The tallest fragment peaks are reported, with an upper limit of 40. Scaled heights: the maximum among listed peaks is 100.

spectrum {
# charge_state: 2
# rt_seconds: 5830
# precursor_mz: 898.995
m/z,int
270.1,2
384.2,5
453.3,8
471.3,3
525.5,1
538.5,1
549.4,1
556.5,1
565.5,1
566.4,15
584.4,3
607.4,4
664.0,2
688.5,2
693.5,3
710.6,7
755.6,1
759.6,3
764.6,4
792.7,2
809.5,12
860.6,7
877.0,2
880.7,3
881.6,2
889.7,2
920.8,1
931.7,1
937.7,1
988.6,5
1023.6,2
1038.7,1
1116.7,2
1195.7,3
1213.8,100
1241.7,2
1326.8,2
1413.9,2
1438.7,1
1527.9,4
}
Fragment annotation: 688.5 -> y6 | 759.6 -> y7 +A | 860.6 -> y8 +T | 988.6 -> y10 +GA | 1213.8 -> y12 +PQ | 607.4 -> y12++ | 1527.9 -> y15 +NSL | 764.6 -> y15++ | 384.2 -> b3 +[Carbamidomethyl]-LVN | 471.3 -> b4 +S | 584.4 -> b5 +L | 809.5 -> b7 +PQ | 937.7 -> b9 +GA | 1038.7 -> b10 +T | 1195.7 -> y12-H2O | 453.3 -> b4-H2O | 566.4 -> b5-H2O
Possible sequences:
#1 [Carbamidomethyl]-LVNSLPQGATATDLALR 0.70
Observed mass: 1795.975 Da

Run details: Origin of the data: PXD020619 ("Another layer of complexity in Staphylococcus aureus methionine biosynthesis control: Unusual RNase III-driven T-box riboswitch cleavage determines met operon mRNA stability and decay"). Origin (species): Staphylococcus aureus subsp. aureus str. Newman. The sample: strain: Newman; material: cells; medium: chemically defined medium without methionine; treatment: methionine addition after methionine deprivation; dose: 10 mM methionine; time: 240 min after methionine addition; method: Orbitrap Elite, label-free. Protein cleavage by trypsin. Fragmentation: CID. Low-resolution MS/MS; allow 0.5 m/z on fragment masses.